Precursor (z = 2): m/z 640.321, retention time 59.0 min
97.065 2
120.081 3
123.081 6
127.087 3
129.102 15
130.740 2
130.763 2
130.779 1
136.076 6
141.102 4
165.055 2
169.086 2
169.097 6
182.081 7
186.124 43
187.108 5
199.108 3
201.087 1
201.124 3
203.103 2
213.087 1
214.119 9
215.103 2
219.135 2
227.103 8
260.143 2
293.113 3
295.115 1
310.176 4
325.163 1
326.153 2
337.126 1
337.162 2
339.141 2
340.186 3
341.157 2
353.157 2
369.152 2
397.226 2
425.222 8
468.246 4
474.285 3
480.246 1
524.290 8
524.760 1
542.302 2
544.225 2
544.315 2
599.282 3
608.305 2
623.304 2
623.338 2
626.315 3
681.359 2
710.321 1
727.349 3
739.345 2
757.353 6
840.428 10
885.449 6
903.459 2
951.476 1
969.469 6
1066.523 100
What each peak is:
136.076 → Y immonium
182.081 → y1
186.124 → a2
199.108 → PE-CO internal
214.119 → b2
227.103 → PE internal
260.143 → MK internal
310.176 → y2
340.186 → PEL internal
468.246 → PELQ internal
524.760 → y9-H2O++
599.282 → y5
626.315 → PELQSA internal
681.359 → b6
710.321 → y6-NH3
727.349 → y6
840.428 → y7
969.469 → y8
1066.523 → y9
Matches:
1. NVPELQSAMKY | secure
Chemical formula: C56H90N14O18S; Calculated monoisotopic mass: 1278.6278 Da; Explained intensity: 63%; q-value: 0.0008; Organism: Homo sapiens; Measured neutral mass: 1278.627 Da

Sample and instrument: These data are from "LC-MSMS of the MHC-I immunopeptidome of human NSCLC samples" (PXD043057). Organism: Homo sapiens. Sample details: material: lung tumor tissue; clinical group: non-small cell lung carcinoma; extract: MHC class I immunoprecipitation (W6/32), eluted peptides. No enzymatic digestion preceded the measurement of these peptides. Measured on orbitrap.